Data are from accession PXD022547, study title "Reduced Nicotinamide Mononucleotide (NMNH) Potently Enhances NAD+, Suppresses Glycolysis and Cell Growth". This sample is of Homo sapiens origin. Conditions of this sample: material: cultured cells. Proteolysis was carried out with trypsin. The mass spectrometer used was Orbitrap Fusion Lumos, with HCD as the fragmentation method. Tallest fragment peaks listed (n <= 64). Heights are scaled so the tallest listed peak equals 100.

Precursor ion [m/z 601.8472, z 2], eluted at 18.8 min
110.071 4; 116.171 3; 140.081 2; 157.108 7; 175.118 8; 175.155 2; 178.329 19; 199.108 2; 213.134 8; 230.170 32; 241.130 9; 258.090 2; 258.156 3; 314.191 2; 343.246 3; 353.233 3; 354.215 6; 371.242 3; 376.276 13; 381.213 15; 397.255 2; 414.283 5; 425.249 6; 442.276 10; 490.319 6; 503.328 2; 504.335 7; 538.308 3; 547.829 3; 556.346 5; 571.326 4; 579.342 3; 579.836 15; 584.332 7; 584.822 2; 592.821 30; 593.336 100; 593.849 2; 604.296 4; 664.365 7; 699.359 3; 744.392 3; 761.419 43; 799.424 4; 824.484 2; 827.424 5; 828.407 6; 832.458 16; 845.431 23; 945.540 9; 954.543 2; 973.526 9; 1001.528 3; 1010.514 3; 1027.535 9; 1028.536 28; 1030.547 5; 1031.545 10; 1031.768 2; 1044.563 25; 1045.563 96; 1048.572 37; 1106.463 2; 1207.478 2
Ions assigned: {"376.28": "y1 +K[+229.1629]", "504.34": "y2 +Q", "664.37": "y3 +C[+57.0215]", "761.42": "y4 +P", "381.21": "y4^2", "832.46": "y5 +A", "945.54": "y6 +I", "258.16": "b2 +RT", "371.24": "b3 +I", "442.28": "b4 +A", "699.36": "b6 +PC[+57.0215]", "827.42": "b7 +Q", "744.39": "y4-NH3", "241.13": "b2-NH3", "353.23": "b3-H2O", "354.22": "b3-NH3", "425.25": "b4-NH3", "343.25": "a3", "414.28": "a4", "799.42": "a7", "593.34": "precursor-NH3^2", "230.17": "tag ion"}
Top hit: RTIAPC[+57.0215]QK[+229.1629]
Reliability: 0.99
PTMs: carbamidomethylation on C6 and a TMT 6/10/11-plex tag on K8; Chemical formula: C48[13C]4H92N15[15N]O14S; Monoisotopic mass: 1201.6804 Da; Intensity explained: 42%; Backbone bonds with an ion: 6 of 7; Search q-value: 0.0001; Protein match: Stress-70 protein, mitochondrial (HSPA9, P38646); Protein positions: 361-368; Species: Homo sapiens; Neutral mass: 1201.680 Da